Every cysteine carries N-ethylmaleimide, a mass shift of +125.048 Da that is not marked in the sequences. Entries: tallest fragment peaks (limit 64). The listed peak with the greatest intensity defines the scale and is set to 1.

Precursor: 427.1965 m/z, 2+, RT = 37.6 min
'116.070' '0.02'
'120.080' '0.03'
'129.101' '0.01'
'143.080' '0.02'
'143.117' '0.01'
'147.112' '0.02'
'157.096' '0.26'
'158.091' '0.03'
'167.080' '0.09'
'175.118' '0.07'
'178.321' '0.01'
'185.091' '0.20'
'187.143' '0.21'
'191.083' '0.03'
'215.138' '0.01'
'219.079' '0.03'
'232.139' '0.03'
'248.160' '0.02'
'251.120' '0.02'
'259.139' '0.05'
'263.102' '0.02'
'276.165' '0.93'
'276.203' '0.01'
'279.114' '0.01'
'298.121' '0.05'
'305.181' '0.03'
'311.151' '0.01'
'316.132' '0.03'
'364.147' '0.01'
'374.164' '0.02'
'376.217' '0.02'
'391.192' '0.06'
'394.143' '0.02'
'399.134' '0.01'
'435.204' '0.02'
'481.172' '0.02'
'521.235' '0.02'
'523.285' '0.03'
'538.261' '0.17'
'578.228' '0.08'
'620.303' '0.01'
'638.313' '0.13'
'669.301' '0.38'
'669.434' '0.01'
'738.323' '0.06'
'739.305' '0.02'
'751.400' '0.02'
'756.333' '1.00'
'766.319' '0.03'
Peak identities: [(120.080, "immonium F"), (157.096, "a2"), (158.091, "y1-NH3"), (167.080, "b2-H2O"), (175.118, "y1"), (185.091, "b2"), (191.083, "internal-SM-CO"), (219.079, "internal-SM"), (251.120, "internal-MF-CO"), (259.139, "y2-NH3"), (263.102, "internal-FD"), (276.165, "y2"), (279.114, "internal-MF"), (298.121, "b3-H2O"), (316.132, "b3"), (364.147, "internal-FDT"), (374.164, "y3-NH3"), (391.192, "y3"), (394.143, "internal-MFD"), (481.172, "internal-SMFD"), (521.235, "y4-NH3"), (538.261, "y4"), (578.228, "b5"), (669.301, "y5"), (738.323, "y6-H2O"), (739.305, "y6-NH3"), (756.333, "y6")]
Proposed peptides:
#1 PSMFDTR (99%)
Precursor error: -1.8 ppm
Explained intensity: 84%
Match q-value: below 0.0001
Species: Rhodotorula toruloides
Cleavage: one end was not made by the enzyme
Order not shown by the fragments: none

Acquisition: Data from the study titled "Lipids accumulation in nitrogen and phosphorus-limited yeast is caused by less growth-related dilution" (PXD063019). The study covers Yarrowia lipolytica and Rhodotorula toruloides. Conditions of this sample: strain: IFO0880; material: cells; method: label-free data-dependent acquisition, Orbitrap Fusion Lumos. Protein digestion was performed with trypsin. Fragmentation type: HCD.